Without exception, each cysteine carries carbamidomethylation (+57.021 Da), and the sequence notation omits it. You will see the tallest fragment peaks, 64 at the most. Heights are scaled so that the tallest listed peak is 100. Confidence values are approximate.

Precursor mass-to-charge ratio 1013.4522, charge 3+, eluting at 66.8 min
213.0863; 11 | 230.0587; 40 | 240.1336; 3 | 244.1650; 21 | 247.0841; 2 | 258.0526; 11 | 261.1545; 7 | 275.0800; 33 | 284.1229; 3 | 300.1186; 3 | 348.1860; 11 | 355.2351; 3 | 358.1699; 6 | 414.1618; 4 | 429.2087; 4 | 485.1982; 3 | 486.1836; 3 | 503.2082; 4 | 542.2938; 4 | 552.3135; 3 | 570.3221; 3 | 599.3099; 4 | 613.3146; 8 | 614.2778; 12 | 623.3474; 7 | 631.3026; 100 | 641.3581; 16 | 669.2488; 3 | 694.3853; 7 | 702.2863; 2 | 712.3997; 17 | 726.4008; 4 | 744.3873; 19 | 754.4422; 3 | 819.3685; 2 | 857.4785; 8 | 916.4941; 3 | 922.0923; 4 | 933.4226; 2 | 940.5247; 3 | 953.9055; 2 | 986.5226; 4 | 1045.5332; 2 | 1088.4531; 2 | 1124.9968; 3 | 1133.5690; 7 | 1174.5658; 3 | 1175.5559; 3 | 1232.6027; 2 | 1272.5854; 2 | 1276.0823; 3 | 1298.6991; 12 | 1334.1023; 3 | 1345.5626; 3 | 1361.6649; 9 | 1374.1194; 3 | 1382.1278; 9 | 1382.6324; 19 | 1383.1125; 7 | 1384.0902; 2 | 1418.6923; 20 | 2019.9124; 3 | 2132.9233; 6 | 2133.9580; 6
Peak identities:
631.3026	y6
275.0800	b2
1418.6923	y13
1382.6324	y25 2+ isotope
744.3873	y7
614.2778	y6-NH3
213.0863	internal PD
258.0526	b2-NH3
348.1860	y3
1361.6649	y12
1382.1278	y25 2+
857.4785	y8
1133.5690	y10
261.1545	y2
986.5226	y9
414.1618	internal NPDS
1345.5626	b24 2+
1175.5559	y21 2+
485.1982	internal PGESN
300.1186	internal PDS
1276.0823	y23 2+
284.1229	internal PGE
247.0841	a2
Top hit: CNPDSNSANCLEEKGPMFELLPGESNK selected as M+1
ID confidence: strong, 90%
Theoretical neutral mass: 3036.3263 Da; Bonds covered: 12 of 26; Taxon: Homo sapiens; Observed mass: 3037.335 Da (M+1 peak); Order not shown by the fragments: C1-N2, P3-D4, S5-N6, S7-K14, P16-M17, P22-E24, N26-K27

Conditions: Organism of origin: Homo sapiens. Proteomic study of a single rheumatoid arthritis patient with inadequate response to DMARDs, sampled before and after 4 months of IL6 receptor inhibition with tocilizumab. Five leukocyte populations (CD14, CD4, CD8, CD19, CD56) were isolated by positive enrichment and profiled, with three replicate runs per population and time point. Conditions of this sample: clinical group: rheumatoid arthritis; material: CD4+ T cells; method: LC-MS/MS Q Exactive. Protease used: trypsin. Fragment ions were generated by HCD.